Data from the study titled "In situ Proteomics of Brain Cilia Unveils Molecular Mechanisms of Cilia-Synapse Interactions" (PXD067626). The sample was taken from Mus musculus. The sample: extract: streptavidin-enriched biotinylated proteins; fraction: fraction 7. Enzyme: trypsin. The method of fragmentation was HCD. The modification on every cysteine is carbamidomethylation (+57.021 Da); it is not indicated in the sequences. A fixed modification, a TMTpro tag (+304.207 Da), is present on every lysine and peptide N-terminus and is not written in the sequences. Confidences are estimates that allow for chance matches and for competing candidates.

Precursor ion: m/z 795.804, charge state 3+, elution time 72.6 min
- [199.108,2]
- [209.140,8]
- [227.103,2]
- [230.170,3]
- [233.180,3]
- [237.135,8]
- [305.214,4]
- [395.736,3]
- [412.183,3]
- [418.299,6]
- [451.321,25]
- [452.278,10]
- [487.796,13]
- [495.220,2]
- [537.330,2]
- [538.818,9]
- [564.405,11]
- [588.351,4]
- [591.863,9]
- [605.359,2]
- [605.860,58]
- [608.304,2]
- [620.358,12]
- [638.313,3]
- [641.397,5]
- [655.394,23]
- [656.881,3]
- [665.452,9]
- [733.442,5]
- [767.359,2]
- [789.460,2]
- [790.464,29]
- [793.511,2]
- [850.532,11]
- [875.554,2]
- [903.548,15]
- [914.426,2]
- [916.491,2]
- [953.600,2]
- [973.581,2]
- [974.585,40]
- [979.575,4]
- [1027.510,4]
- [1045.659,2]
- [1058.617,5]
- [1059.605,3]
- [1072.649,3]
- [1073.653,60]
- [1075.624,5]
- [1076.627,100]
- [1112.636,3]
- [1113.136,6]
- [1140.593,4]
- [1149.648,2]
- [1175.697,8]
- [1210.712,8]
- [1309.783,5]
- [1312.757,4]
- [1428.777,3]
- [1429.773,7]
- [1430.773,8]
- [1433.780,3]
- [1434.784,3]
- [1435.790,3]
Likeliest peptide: ISDLGLAVHVPEGQTIK
Confidence in the match: 99%
Other possibilities: nothing close
Modified residues: only the fixed ones
Molecular formula: C95[13C]14H183N23[15N]4O31
Matched intensity: 80%
Protein's organism: Mus musculus
Order not shown by the fragments: S2-D3
Annotated peaks:
- [199.108,2] "internal PE-28"
- [209.140,8] "internal VH-28"
- [227.103,2] "internal PE"
- [230.170,3] "unknown"
- [233.180,3] "unknown"
- [237.135,8] "internal VH"
- [305.214,4] "whole tag"
- [395.736,3] "unknown"
- [412.183,3] "internal PEGQ"
- [418.299,6] "b1"
- [451.321,25] "y1"
- [452.278,10] "unknown"
- [487.796,13] "unknown"
- [495.220,2] "unknown"
- [537.330,2] "unknown"
- [538.818,9] "y7^2"
- [564.405,11] "y2"
- [588.351,4] "y8^2"
- [591.863,9] "unknown"
- [605.359,2] "unknown"
- [605.860,58] "b9^2"
- [608.304,2] "unknown"
- [620.358,12] "b3"
- [638.313,3] "unknown"
- [641.397,5] "unknown"
- [655.394,23] "b10^2"
- [656.881,3] "y9^2"
- [665.452,9] "y3"
- [733.442,5] "b4"
- [767.359,2] "unknown"
- [789.460,2] "unknown"
- [790.464,29] "b5"
- [793.511,2] "y4"
- [850.532,11] "y5"
- [875.554,2] "a6"
- [903.548,15] "b6"
- [914.426,2] "unknown"
- [916.491,2] "unknown"
- [953.600,2] "unknown"
- [973.581,2] "unknown"
- [974.585,40] "b7"
- [979.575,4] "y6"
- [1027.510,4] "unknown"
- [1045.659,2] "a8"
- [1058.617,5] "y7-18"
- [1059.605,3] "y7-17"
- [1072.649,3] "unknown"
- [1073.653,60] "b8"
- [1075.624,5] "unknown"
- [1076.627,100] "y7"
- [1112.636,3] "unknown"
- [1113.136,6] "unknown"
- [1140.593,4] "unknown"
- [1149.648,2] "unknown"
- [1175.697,8] "y8"
- [1210.712,8] "b9"
- [1309.783,5] "b10"
- [1312.757,4] "y9"
- [1428.777,3] "unknown"
- [1429.773,7] "unknown"
- [1430.773,8] "unknown"
- [1433.780,3] "unknown"
- [1434.784,3] "unknown"
- [1435.790,3] "unknown"